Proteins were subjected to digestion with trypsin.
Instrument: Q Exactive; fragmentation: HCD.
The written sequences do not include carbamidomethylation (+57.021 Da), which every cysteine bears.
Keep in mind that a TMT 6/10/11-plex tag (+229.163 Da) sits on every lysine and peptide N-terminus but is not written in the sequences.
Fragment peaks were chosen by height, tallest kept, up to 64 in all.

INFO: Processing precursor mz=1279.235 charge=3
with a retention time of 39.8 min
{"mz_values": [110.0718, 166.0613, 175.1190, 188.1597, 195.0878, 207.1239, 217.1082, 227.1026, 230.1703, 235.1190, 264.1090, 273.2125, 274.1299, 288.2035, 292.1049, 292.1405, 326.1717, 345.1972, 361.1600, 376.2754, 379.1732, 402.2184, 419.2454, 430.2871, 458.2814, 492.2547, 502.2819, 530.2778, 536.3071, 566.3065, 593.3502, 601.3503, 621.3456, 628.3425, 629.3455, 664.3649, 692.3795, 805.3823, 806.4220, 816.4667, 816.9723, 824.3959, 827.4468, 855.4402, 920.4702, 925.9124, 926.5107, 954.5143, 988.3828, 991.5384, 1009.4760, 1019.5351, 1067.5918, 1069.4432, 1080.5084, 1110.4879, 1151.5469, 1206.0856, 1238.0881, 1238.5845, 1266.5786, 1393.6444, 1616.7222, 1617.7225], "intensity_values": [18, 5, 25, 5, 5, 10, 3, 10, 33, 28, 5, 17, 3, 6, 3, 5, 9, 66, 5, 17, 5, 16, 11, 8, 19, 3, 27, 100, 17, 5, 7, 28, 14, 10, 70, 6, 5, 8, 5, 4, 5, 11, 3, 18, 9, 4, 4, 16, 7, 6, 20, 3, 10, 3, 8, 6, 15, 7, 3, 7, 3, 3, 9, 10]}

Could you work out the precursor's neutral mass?
With 1.00728 as the proton mass, (m/z − 1.00728) × 3 = 3834.683 Da.

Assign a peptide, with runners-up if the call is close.
#1 DGQVPEVLGCGCDPHGSISSQCDAAGQCQCK (almost certain, 99%)

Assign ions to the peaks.
H immonium (110.0718), internal HG (195.0878), internal PH-CO (207.1239), internal PE (227.1026), tag ion (230.1703), internal PH (235.1190), internal PHG (292.1405), internal VPE (326.1717), b1 (345.1972), y1 (376.2754), internal PHGS (379.1732), b2 (402.2184), internal PHGSI (492.2547), a3 (502.2819), b3 (530.2778), y2 (536.3071), a4 (601.3503), b4 (629.3455), y3 (664.3649), y4 (824.3959), a6 (827.4468), b6 (855.4402), a7 (926.5107), b7 (954.5143), y6 (1009.4760), b8 (1067.5918), y7 (1080.5084), y18^2 (1110.4879), y8 (1151.5469), y9 (1266.5786), b13 (1616.7222), b13+i (1617.7225)

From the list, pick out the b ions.
b1, b2, b3, b4, b6, b7, b8 and b13.

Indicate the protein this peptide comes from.
Basement membrane-specific heparan sulfate proteoglycan core protein (Hspg2, Q05793), residues 1266 to 1296.